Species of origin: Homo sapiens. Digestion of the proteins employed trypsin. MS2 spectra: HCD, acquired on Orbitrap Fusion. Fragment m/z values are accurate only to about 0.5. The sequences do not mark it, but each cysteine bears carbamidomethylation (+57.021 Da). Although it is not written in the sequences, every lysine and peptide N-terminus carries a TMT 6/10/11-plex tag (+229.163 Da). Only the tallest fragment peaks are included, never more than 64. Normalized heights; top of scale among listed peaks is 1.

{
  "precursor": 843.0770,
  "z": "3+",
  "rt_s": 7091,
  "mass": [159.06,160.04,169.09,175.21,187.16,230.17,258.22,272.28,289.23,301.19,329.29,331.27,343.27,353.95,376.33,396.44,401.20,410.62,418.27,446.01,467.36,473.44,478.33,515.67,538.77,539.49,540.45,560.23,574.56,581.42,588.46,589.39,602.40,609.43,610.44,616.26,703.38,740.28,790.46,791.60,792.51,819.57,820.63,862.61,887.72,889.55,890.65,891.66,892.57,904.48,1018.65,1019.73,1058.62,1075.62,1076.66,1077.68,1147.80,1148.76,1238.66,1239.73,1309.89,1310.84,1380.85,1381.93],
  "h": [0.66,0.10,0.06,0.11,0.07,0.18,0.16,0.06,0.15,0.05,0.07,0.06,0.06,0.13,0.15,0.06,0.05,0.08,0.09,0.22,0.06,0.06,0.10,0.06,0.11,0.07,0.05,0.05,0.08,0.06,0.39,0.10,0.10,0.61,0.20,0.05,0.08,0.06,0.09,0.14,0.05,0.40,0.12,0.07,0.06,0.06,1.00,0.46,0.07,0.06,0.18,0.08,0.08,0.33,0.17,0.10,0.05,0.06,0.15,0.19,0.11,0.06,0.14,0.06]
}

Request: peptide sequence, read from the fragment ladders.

The precursor appears at m/z 843.0770 with charge 3+; its neutral mass is 2526.209 Da.

y series | from C-terminus | start H2O + H+ (19.018):
y1 175.21: +156.19 = R
y2 289.23: +114.02 = N
y3 418.27: +129.04 = E
y5 588.46: +170.19 = a gap that could be A + V, or G + L/I
y6 703.38: +114.92 = D
y7 790.46: +87.08 = S
y8 904.48: +114.02 = N
y9 1018.65: +114.17 = N
y10 1075.62: +56.97 = G
y11 1238.66: +163.04 = Y
y13 1380.85: +142.19 = perhaps A + A
Subtracting the last y ion from MH+: 1146.37 = a gap, not read here

Reading from the N-terminal end, the b series starts at a proton (1.007):
b1 331.27: +330.26 = T with the terminal +229.16
b2 478.33: +147.06 = F
b3 609.43: +131.10 = M
b(n) 890.65: +281.22 = a gap, not read here
b(n) 1147.80: +257.15 = a gap that could be A + W, or C(+57.02) + P, or E + Q, or R + T

Combined: TFM(281.22 Da)(257.15 Da)(142.19 Da)YGNNSD(170.19 Da)ENR. These steps give only the mass of each gap.

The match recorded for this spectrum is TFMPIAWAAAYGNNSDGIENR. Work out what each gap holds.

- PIA: calculated 281.174, observed 281.22
- WA: calculated 257.116, observed 257.15
- AA: calculated 142.074, observed 142.19
- GI: calculated 170.106, observed 170.19
Calculated mass 2526.216 Da; observed 2526.209 Da.

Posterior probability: 0.99
Interpreted peaks: 159.06 (Imm-W), 175.21 (y1), 272.28 (y2-NH3), 289.23 (y2), 331.27 (b1), 353.95 (b4^2), 401.20 (y3-NH3), 418.27 (y3), 446.01 (b6^2), 478.33 (b2), 574.56 (b8^2), 581.42 (a3), 588.46 (y5), 589.39 (y5+i), 609.43 (b3), 610.44 (b3+i), 703.38 (y6), 790.46 (y7), 791.60 (a5), 819.57 (b5 or y15^2), 862.61 (a6), 890.65 (b6), 891.66 (b6+i), 904.48 (y8), 1018.65 (y9), 1019.73 (y9+i), 1058.62 (y10-NH3 or b7-H2O), 1075.62 (y10), 1147.80 (b8), 1238.66 (y11), 1380.85 (y13), 1381.93 (y13+i)